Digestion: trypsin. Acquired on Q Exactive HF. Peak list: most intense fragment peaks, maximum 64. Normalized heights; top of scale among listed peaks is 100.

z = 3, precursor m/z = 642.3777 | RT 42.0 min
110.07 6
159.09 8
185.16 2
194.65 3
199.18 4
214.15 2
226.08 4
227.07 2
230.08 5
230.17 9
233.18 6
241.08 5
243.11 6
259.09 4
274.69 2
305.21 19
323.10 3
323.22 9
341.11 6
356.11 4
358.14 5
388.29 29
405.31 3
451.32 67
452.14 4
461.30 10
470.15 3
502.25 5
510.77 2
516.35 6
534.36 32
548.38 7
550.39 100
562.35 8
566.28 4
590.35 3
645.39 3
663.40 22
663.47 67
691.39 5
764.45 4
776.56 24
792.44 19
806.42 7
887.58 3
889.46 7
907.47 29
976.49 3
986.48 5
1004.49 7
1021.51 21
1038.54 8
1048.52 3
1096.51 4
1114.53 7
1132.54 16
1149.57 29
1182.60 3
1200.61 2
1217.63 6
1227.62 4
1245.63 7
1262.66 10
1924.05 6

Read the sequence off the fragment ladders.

For the precursor at m/z 642.3777 in charge state 3+, the neutral mass is 1924.111 Da.

y ions read from the C-terminal end; the starting point is water plus a proton (19.018):
y1 451.32: +432.30 = K(+304.21)
y2 550.39: +99.07 = V
y3 663.47: +113.08 = L/I
y4 776.56: +113.09 = L/I
Final y -> MH+: 1148.56 = a gap, not read here

b series, N-terminal residue first, counted from a proton (1.007):
b2 534.36: +533.35 = tentatively K(+304.21) + T, order unknown
b3 663.40: +129.04 = E
b4 792.44: +129.04 = E
b5 907.47: +115.03 = D
b6 1021.51: +114.04 = N
b7 1149.57: +128.06 = Q
b8 1262.66: +113.09 = L/I
MH+ minus water minus the last b ion: 644.45 = a gap, not read here

Together the steps give [gap 533.35]EEDNQLLVK(+304.21), with each open stretch written as its mass. L = Leu or Ile.

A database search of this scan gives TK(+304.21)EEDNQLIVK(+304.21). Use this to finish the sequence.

- TK(+304.21): calculated 533.350, observed 533.35
Calculated mass 1924.113 Da; observed 1924.111 Da.

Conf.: confident, 99%
Ions assigned:
| m/z | ion |
|---|---|
| 451.32 | y1+ |
| 550.39 | y2+ |
| 663.47 | y3+ |
| 776.56 | y4+ |
| 534.36 | b2+ |
| 663.40 | b3+ |
| 792.44 | b4+ |
| 907.47 | b5+ |
| 1021.51 | b6+ |
| 1149.57 | b7+ |
| 1262.66 | b8+ |
| 887.58 | y5-NH3+ |
| 516.35 | b2-H2O+ |
| 645.39 | b3-H2O+ |
| 889.46 | b5-H2O+ |
| 1004.49 | b6-NH3+ |
| 502.25 | b6-H2O++ |
| 1132.54 | b7-NH3+ |
| 566.28 | b7-H2O++ |
| 1245.63 | b8-NH3+ |
| 764.45 | a4+ |
| 230.08 | int DN |
| 241.08 | int EE-H2O |
| 243.11 | int NQ |
| 259.09 | int EE |
| 358.14 | int DNQ |
| 562.35 | int K(+304.21)E |
| 691.39 | int K(+304.21)EE |
| 806.42 | int K(+304.21)EED |
| 305.21 | cleaved tag |